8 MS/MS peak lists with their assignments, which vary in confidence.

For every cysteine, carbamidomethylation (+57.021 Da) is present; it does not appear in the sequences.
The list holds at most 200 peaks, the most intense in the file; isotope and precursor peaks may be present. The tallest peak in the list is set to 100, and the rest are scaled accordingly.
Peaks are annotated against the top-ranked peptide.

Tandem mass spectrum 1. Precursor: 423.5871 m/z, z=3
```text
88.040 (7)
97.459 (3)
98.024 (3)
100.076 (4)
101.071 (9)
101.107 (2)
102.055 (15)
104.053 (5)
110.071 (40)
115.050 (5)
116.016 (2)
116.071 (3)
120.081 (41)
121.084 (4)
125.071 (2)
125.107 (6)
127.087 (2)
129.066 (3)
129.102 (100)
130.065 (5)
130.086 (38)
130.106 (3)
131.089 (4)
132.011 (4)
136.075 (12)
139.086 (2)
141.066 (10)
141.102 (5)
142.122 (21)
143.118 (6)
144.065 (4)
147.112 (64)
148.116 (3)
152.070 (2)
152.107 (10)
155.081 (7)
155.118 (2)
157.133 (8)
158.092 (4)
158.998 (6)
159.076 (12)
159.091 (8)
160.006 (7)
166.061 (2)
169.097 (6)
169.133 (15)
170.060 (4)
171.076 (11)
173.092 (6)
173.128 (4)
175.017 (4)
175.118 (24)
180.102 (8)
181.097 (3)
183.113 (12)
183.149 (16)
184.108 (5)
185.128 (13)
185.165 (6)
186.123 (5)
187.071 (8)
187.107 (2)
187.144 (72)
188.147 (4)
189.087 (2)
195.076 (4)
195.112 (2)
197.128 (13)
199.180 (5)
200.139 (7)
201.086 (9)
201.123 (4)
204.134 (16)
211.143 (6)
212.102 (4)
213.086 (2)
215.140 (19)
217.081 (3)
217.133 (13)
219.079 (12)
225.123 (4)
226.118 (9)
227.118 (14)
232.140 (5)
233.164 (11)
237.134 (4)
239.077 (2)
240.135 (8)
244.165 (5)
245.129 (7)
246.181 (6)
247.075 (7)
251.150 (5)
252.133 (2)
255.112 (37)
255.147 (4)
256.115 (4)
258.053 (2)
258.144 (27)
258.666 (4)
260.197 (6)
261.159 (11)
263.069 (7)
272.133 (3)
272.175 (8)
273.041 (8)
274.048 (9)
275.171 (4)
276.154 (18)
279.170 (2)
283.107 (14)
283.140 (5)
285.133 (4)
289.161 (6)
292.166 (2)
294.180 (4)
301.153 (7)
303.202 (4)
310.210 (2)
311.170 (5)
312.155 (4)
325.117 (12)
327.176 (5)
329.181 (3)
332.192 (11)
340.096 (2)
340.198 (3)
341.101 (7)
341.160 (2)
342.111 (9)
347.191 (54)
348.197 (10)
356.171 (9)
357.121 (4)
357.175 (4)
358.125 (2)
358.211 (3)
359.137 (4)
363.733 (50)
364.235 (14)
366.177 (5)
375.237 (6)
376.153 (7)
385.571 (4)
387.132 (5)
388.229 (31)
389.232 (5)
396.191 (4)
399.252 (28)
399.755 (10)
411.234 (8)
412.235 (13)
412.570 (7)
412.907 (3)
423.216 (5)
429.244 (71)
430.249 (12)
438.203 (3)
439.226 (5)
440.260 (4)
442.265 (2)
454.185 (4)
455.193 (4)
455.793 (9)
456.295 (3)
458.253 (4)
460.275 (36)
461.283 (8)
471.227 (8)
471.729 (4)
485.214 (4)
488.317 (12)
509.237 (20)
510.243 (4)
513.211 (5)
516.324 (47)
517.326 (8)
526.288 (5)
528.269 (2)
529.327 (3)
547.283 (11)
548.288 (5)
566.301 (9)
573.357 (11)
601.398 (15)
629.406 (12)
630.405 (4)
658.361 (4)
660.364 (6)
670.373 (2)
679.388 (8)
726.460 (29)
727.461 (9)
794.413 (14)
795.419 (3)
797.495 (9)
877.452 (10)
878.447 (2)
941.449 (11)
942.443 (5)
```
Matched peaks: y6++ at 363.733; y4 at 516.324; imm(F) at 120.081; y3 at 388.229; y6 at 726.460; y7++ at 399.252; y1 at 175.118; y6++ isotope at 364.235; y5 at 629.406; y7++ isotope at 399.755; y7 at 797.495; y6 isotope at 727.461; y8++ at 455.793; y4 isotope at 517.326; y2 at 289.161; a2 at 184.108; y3 isotope at 389.232; y4++ at 258.666; b2-NH3 at 195.076; b2 at 212.102; y1-NH3 at 158.092; imm(F) isotope at 121.084; y5 isotope at 630.405; y10+++ at 385.571; y9++ at 529.327; y8++ isotope at 456.295; y2-NH3 at 272.133; imm(K) at 101.107; b3-H2O at 341.160
Peptide call: NPFLAPIKVNR
Est. probability: 0.99
Calculated monoisotopic mass: 1267.7401 Da
Stretches of unproven order: none

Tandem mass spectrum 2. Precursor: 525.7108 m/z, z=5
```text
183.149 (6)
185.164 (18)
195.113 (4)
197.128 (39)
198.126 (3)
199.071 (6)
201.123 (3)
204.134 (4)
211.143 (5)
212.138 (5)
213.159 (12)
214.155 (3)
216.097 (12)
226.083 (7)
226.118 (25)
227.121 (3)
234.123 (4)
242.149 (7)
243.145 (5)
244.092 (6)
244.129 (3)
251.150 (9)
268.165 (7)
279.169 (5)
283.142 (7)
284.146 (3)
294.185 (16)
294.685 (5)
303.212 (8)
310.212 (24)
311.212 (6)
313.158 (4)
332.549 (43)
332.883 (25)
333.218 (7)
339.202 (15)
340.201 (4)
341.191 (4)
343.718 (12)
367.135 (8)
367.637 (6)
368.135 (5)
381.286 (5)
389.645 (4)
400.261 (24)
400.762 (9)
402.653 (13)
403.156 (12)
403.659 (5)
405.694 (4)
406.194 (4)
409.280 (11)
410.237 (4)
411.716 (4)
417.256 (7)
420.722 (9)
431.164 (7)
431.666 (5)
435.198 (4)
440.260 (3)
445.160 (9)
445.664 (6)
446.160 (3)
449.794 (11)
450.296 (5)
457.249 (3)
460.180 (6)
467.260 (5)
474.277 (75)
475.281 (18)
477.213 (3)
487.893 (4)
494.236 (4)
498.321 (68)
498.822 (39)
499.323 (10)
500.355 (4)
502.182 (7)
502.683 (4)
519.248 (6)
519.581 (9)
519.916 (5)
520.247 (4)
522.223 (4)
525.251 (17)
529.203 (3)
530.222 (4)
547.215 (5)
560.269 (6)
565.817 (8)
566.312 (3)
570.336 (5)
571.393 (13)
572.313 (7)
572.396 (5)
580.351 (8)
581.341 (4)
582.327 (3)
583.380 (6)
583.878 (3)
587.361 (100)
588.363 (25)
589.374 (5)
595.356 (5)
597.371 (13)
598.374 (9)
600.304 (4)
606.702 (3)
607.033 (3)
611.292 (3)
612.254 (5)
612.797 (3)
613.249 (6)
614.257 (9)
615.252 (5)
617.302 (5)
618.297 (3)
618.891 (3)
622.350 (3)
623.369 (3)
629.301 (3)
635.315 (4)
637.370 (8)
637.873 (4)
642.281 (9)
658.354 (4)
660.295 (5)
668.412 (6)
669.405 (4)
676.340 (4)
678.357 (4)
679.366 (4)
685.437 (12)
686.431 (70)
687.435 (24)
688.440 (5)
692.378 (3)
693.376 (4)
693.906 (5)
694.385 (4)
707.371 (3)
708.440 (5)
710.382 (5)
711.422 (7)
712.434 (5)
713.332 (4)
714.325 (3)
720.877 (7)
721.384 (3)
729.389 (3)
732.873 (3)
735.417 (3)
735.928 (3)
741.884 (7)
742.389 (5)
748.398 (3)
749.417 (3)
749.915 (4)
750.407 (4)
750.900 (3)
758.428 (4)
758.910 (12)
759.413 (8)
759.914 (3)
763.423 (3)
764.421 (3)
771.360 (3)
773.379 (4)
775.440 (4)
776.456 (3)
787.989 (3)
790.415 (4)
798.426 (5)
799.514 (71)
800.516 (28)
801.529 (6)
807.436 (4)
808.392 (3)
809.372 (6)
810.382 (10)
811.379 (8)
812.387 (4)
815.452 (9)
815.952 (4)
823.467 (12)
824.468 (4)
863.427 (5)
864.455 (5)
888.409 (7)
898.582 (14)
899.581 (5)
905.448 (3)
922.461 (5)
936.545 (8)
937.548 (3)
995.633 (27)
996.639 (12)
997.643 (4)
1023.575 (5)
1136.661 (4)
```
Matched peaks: y5 at 587.361; y4 at 474.277; y7 at 799.514; y6 at 686.431; y9++ at 498.321; y9+++ at 332.549; y9++ isotope at 498.822; internal PV at 197.128; y7 isotope at 800.516; y9 at 995.633; y5 isotope at 588.363; internal PQ at 226.118; y9+++ isotope at 332.883; internal IPV at 310.212; y6 isotope at 687.435; y7++ at 400.261; internal VL-CO at 185.164; y4 isotope at 475.281; y5++ at 294.185; internal PQL at 339.202; y8 at 898.582; b14++ at 758.910; y9 isotope at 996.639; y6++ at 343.718; internal VL at 213.159; a2 at 216.097; internal PVLV at 409.280; y8++ at 449.794; y9++ 2nd isotope at 499.323; b15++ at 815.452; y7++ isotope at 400.762; internal LH at 251.150; b14++ isotope at 759.413; y2 at 303.212; internal GIP at 268.165; y9+++ 2nd isotope at 333.218; y3 at 417.256; internal QL at 242.149; b2-H2O at 226.083; b2 at 244.092; internal IP-CO at 183.149; y6 2nd isotope at 688.440; y5++ isotope at 294.685; internal NK at 243.145; y8 isotope at 899.581; y5-NH3 at 570.336; b8 at 922.461; y8++ isotope at 450.296; internal PQLAG at 467.260; internal IP at 211.143; b7-NH3 at 790.415; y6-NH3 at 669.405; y9 2nd isotope at 997.643; internal PQLA at 410.237; b7 at 807.436; b6-H2O at 676.340; b15++ isotope at 815.952; b4 at 494.236; b14++ 2nd isotope at 759.914; internal SL at 201.123; y4-NH3 at 457.249; internal QL-CO at 214.155; y15++ at 787.989; b4-NH3 at 477.213; y17+++ isotope at 607.033; y17+++ at 606.702; y12++ at 618.891; internal PQ isotope at 227.121; internal DK at 244.129
Peptide call: NELHSLLDKPQLAGIPVLVLGNKR
Est. probability: 0.99
Calculated monoisotopic mass: 2623.5174 Da
Protein match: AAEL007209-PA (AaeL_AAEL007209, A0A1S4FFZ0)
Protein positions: 109-132
Protein's organism: Aedes aegypti
Stretches of unproven order: N1-E2, L3-H4, S5-L7, P10-L12, A13-G14, K23-R24

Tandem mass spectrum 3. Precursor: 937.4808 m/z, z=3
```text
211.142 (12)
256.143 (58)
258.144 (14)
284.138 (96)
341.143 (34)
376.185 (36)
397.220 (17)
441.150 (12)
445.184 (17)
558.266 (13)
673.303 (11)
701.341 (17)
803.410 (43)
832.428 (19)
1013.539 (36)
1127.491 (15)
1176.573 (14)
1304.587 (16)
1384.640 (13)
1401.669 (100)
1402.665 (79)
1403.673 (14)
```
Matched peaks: y13 at 1401.669; internal PW at 284.138; y13 isotope at 1402.665; internal PW-CO at 256.143; b6 at 803.410; internal FLD at 376.185; b8 at 1013.539; internal PGAD at 341.143; y7 at 832.428; internal LPW at 397.220; b3-NH3 at 445.184; y13++ at 701.341; y10 at 1176.573; y2-NH3 at 258.144; y13 2nd isotope at 1403.673; b4-NH3 at 558.266; y13-NH3 at 1384.640; internal LP at 211.142; b5-NH3 at 673.303
Peptide call: QWFLDLPLPWLPGADTQGSNWIQK
Est. probability: 0.60

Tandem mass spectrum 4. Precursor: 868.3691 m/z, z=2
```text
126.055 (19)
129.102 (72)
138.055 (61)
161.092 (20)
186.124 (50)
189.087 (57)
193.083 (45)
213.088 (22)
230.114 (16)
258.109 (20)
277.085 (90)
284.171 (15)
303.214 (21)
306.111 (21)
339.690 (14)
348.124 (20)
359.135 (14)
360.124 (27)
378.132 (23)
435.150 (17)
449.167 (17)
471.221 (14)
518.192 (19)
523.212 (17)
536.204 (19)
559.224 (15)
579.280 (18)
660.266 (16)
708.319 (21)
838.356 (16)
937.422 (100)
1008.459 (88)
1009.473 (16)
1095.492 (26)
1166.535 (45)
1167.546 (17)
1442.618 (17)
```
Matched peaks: b9 at 937.422; b10 at 1008.459; b2 at 186.124; b12 at 1166.535; y2 at 193.083; internal M(ox)ET-H2O at 360.124; b11 at 1095.492; internal M(ox)ET at 378.132; b6 at 708.319; internal SAM(ox) at 306.111; internal AM(ox)E at 348.124; b5 at 579.280; b12 isotope at 1167.546; b14 at 1442.618; internal AM(ox)ET at 449.167; internal SAA at 230.114
Peptide call: GKYTEESAAASAM(ox)ETSS
Est. probability: 0.99
Calculated monoisotopic mass: 1734.7254 Da
Stretches of unproven order: G1-K2, Y3-E5, S7-A9, M13-E14

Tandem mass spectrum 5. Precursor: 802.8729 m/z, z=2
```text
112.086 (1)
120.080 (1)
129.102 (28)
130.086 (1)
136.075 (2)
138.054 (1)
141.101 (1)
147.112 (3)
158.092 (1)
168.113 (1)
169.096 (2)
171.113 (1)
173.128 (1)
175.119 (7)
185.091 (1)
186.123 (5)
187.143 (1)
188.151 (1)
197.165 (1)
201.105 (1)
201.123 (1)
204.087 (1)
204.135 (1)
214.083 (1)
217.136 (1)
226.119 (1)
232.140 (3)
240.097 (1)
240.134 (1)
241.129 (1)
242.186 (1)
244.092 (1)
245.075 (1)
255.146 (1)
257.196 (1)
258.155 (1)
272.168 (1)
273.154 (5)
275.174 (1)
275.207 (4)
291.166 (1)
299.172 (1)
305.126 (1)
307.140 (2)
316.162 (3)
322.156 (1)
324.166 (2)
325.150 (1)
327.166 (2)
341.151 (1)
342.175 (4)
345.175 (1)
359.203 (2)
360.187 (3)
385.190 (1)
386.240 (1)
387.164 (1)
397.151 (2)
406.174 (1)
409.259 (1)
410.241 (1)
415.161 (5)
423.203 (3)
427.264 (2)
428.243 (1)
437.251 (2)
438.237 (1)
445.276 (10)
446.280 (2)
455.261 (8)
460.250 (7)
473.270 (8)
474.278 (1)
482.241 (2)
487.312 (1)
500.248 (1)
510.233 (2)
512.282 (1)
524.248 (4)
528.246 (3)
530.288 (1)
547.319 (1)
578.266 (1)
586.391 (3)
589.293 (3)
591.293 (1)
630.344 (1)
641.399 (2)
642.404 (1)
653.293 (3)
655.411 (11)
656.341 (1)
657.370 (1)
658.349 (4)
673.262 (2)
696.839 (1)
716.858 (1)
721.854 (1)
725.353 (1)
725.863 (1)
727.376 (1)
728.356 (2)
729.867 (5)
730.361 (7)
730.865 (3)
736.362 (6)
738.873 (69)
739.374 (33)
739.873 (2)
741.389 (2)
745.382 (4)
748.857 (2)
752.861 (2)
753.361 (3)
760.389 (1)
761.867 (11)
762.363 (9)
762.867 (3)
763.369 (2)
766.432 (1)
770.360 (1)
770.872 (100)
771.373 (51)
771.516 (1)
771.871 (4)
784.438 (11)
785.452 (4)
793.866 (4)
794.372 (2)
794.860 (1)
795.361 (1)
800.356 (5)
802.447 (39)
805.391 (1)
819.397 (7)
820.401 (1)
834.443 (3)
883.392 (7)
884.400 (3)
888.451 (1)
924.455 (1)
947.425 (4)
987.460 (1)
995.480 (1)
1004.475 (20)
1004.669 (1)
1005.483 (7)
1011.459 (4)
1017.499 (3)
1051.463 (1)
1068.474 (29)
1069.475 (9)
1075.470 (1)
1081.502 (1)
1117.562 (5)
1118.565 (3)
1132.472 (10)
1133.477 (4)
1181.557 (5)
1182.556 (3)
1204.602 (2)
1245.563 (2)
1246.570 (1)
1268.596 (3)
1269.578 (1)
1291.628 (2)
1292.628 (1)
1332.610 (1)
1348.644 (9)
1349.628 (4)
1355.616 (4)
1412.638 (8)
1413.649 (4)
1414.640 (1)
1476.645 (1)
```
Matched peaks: p-CH4SO++ at 770.872; p-CH4SO++ isotope at 771.373; y9-CH4SO at 1068.474; y9 at 1132.472; a5 at 445.276; y9-CH4SO isotope at 1069.475; y13-CH4SO at 1412.638; b5 at 473.270; b5-H2O at 455.261; y1 at 175.119; y7-CH4SO at 883.392; y4-CH4SO at 460.250; y6-CH4SO at 736.362; b3 at 273.154; b2 at 186.123; y10-CH4SO at 1181.557; y6 at 800.356; p-H2O++ at 793.866; y4 at 524.248; b7 at 658.349; b4-H2O at 342.175; p-CH4SO++ 2nd isotope at 771.871; y13-CH4SO isotope at 1413.649; y12-CH4SO at 1355.616; y9 isotope at 1133.477; y8-CH4SO at 1011.459; y11-CH4SO at 1268.596; b4 at 360.187; y5-CH4SO at 589.293; y10-CH4SO isotope at 1182.556; y7-CH4SO isotope at 884.400; y5 at 653.293; b10-CH4SO at 1017.499; y3 at 423.203; p-H2O++ isotope at 794.372; b8-CH4SO at 741.389; b2-NH3 at 169.096; y10 at 1245.563; y3-CH4SO at 359.203; a5 isotope at 446.280; b10 at 1081.502; imm(F) at 120.080; y2-CH4SO at 258.155; b6 at 530.288; y13 at 1476.645; b3-H2O at 255.146; b6-H2O at 512.282; y10 isotope at 1246.570; b8 at 805.391; b5 isotope at 474.278; b9-CH4SO at 888.451; imm(R-NH3) at 112.086; y2 at 322.156; y1-NH3 at 158.092; y2-NH3 at 305.126; b2-H2O at 168.113; y3-NH3 at 406.174
Peptide call: KGSSIGQM(ox)FETTM(ox)R
Est. probability: 0.99
Calculated monoisotopic mass: 1603.7334 Da
Stretches of unproven order: none

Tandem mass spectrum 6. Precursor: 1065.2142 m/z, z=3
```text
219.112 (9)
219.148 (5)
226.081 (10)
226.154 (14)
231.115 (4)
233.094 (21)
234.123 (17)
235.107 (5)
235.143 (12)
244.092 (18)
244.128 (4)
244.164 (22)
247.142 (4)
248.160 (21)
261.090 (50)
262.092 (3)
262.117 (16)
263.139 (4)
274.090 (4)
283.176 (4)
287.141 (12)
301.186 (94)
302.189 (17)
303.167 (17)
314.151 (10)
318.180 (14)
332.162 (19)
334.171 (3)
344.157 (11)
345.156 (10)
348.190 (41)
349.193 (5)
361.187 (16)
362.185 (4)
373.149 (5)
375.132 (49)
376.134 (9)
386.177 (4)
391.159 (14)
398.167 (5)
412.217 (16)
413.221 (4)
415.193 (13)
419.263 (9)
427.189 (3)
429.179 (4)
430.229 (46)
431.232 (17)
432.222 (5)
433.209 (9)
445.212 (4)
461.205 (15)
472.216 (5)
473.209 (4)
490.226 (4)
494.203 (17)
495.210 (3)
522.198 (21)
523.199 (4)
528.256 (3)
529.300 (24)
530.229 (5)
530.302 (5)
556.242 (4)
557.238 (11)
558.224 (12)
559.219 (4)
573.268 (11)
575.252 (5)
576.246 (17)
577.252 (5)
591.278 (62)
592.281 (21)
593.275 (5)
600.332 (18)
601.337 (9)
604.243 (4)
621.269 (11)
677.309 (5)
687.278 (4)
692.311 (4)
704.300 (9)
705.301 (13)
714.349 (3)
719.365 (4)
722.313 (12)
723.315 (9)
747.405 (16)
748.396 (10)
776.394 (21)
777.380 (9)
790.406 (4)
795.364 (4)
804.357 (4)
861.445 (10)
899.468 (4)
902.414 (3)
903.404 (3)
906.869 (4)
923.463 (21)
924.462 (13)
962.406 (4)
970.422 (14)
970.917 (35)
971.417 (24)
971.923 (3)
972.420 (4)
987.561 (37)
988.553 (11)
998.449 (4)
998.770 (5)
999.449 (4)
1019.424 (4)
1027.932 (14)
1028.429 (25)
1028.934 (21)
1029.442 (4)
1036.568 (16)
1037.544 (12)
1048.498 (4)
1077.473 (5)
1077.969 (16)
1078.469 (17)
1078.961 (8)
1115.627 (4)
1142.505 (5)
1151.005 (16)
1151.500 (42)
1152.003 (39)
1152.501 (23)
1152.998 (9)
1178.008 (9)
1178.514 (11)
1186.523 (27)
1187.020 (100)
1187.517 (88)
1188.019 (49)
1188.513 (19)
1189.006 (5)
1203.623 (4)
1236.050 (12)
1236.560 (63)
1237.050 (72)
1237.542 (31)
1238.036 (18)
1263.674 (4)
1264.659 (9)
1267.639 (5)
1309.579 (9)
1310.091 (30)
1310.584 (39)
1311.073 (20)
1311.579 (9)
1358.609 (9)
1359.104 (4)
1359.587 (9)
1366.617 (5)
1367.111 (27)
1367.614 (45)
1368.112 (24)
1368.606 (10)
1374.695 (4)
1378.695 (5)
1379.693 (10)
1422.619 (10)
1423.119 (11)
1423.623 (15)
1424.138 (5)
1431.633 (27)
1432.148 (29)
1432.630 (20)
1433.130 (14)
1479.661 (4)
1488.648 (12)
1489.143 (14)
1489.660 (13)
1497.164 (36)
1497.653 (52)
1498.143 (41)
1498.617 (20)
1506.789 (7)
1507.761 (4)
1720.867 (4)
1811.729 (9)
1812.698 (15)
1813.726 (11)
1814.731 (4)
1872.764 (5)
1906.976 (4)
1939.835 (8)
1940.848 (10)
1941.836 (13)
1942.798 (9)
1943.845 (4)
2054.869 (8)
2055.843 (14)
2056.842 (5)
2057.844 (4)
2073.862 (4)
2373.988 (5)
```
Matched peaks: y5 at 591.278; b3 at 348.190; y2 at 248.160; y8 at 923.463; y7 at 776.394; y5 isotope at 592.281; y8 isotope at 924.462; y5-H2O++ at 287.141; y5-H2O at 573.268; b8 at 861.445; b3 isotope at 349.193; y12 at 1378.695; y11 at 1263.674; b7 at 790.406
Peptide call: IAYVSQQAWIQNATLQDNILFGKPMDTK
Est. probability: 0.90
Calculated monoisotopic mass: 3192.6278 Da
Stretches of unproven order: I1-Y3, V4-Q7, W9-Q16, N18-L20, G22-K23, P24-D26, T27-K28

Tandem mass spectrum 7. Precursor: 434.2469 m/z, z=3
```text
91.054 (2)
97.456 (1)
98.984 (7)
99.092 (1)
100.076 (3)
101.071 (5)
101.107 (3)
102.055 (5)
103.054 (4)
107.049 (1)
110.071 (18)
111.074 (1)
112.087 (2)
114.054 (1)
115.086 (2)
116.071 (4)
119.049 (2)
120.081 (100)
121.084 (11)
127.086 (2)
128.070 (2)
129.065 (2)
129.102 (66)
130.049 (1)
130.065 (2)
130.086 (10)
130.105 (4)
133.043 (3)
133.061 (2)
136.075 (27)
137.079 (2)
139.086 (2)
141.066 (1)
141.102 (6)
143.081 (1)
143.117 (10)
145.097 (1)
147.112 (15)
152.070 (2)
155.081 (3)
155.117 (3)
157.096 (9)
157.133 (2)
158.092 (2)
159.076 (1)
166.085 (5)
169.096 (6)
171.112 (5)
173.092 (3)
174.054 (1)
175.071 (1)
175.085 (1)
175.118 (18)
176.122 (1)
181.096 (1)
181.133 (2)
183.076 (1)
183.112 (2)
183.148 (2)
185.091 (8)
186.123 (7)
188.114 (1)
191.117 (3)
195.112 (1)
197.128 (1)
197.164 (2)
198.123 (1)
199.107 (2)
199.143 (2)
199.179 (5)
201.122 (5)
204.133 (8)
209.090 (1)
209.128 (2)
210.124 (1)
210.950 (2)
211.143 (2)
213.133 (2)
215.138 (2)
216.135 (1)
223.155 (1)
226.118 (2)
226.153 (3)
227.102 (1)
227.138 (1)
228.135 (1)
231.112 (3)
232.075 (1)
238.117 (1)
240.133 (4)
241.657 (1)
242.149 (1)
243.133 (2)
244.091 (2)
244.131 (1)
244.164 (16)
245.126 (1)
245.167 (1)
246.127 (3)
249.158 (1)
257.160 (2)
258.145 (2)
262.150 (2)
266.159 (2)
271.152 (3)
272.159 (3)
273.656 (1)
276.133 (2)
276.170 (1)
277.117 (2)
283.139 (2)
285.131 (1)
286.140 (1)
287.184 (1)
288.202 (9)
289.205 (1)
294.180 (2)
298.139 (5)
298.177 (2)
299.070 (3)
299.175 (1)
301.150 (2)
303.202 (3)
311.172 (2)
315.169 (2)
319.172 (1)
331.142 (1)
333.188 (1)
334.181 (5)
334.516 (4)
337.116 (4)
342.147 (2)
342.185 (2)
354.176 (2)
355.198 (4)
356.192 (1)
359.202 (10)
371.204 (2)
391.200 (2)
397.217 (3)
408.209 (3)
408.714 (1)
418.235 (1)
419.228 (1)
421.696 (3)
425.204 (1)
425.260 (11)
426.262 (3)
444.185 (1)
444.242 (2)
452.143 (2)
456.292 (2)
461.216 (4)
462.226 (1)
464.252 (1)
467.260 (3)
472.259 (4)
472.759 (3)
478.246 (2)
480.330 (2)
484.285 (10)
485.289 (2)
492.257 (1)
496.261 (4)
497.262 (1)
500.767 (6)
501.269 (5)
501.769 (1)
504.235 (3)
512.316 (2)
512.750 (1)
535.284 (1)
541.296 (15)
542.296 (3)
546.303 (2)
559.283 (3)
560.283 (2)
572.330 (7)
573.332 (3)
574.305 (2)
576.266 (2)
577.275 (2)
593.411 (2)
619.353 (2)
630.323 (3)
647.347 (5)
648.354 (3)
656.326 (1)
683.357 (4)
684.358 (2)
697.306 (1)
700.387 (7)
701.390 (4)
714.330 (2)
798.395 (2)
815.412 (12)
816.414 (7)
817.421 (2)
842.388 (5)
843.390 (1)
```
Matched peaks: b3-H2O++ at 120.081; y1-H2O at 129.102; imm(Y) at 136.075; y2 at 244.164; y5 at 541.296; y1 at 147.112; y1-NH3 at 130.086; b5 at 484.285; imm(E) at 102.055; internal PAE at 298.139; b6 at 647.347; b3-NH3 at 240.133; y3-H2O at 355.198; b5-NH3 at 467.260; y2-H2O at 226.153; y5 isotope at 542.296; y5++ at 271.152; b6-NH3 at 630.323; a1 at 101.107; b6 isotope at 648.354; a6 at 619.353; a5 at 456.292; b4-NH3 at 354.176; b6-H2O++ at 315.169; b2-NH3 at 183.112; imm(Y) isotope at 137.079; y4 at 444.242; b5 isotope at 485.289; b3 at 257.160; b4 at 371.204; y2-NH3 at 227.138; y2 isotope at 245.167; internal AGNI at 356.192
Peptide call: KAGNIYIPAEPK
Est. probability: 0.90
Calculated monoisotopic mass: 1299.7187 Da
Protein match: Large ribosomal subunit protein uL30 (AaeL_AAEL012585, Q0IEA4)
Protein positions: 91-102
Protein's organism: Aedes aegypti
Stretches of unproven order: K1-G3, A9-E10

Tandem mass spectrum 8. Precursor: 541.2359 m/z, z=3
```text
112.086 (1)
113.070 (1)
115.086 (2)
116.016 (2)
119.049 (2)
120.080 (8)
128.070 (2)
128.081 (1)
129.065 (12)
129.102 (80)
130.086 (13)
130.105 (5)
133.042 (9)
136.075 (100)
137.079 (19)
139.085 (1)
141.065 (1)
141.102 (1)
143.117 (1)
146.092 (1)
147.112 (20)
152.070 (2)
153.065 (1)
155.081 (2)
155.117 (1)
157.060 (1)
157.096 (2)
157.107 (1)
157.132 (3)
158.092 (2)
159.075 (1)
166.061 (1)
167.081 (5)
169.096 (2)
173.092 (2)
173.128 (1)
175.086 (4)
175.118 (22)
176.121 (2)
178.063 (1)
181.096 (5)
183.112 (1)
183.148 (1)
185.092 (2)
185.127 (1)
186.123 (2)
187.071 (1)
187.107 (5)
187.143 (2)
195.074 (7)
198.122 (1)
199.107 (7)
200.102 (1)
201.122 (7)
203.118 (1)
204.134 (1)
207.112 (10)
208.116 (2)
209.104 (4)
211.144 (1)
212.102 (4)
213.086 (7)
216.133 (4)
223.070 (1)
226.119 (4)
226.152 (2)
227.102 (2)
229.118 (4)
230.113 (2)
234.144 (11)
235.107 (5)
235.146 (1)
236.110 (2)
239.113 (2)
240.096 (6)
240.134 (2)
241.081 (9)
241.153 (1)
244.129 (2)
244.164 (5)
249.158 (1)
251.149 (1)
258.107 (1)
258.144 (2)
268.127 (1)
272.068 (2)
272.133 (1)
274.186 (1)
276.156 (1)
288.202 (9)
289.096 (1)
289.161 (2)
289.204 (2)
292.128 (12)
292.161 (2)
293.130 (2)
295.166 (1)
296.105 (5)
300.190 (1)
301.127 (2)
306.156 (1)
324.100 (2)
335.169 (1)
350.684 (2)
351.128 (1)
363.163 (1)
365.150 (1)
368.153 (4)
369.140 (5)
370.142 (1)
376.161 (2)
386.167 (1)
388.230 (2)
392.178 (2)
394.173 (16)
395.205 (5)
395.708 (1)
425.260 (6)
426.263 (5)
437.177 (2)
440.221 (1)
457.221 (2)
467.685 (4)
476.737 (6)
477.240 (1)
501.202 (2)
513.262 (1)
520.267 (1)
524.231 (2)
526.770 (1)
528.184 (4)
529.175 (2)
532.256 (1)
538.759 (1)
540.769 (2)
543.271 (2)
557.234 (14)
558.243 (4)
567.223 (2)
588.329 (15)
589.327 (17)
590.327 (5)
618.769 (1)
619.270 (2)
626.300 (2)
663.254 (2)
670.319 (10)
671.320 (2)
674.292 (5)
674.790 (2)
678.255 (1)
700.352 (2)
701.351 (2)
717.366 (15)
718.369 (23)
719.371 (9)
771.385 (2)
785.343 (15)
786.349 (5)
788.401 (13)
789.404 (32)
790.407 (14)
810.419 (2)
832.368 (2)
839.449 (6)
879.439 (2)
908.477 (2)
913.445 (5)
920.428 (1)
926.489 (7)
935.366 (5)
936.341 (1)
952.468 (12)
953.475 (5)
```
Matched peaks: imm(Y) at 136.075; y1-H2O at 129.102; y1 at 147.112; imm(Y) isotope at 137.079; y3 at 394.173; y6 at 785.343; y4 at 557.234; y1-NH3 at 130.086; y2 at 234.144; y5 at 670.319; b2-NH3 at 241.081; imm(C(cam)) at 133.042; b2-H2O at 240.096; b3-NH3 at 369.140; y1-H2O isotope at 130.105; y10-NH3++ at 674.292; b7-NH3 at 935.366; y6 isotope at 786.349; y7 at 913.445; y2-H2O at 216.133; b3-H2O at 368.153; b4-H2O at 528.184; b7-H2O++ at 467.685; b8-H2O++ at 524.231; y10-NH3++ isotope at 674.790; y5 isotope at 671.320; internal DLY at 392.178; internal CYKD at 567.223; a2 at 230.113; y9++ isotope at 619.270; b4-NH3 at 529.175; y7++ at 457.221; y3-H2O at 376.161; y9++ at 618.769; b2 at 258.107; y8++ at 538.759; y2 isotope at 235.146; b3 at 386.167; b3-NH3 isotope at 370.142
Peptide call: QEQCYKDLYCSK
Est. probability: 0.99
Calculated monoisotopic mass: 1620.6912 Da
Stretches of unproven order: Q1-E2

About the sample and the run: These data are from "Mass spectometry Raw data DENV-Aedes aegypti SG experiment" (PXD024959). Species in the dataset: Aedes aegypti and Dengue virus. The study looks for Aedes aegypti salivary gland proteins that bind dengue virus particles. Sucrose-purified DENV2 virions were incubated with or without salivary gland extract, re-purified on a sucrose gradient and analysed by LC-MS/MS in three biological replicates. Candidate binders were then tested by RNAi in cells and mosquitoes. Proteolysis was carried out with trypsin.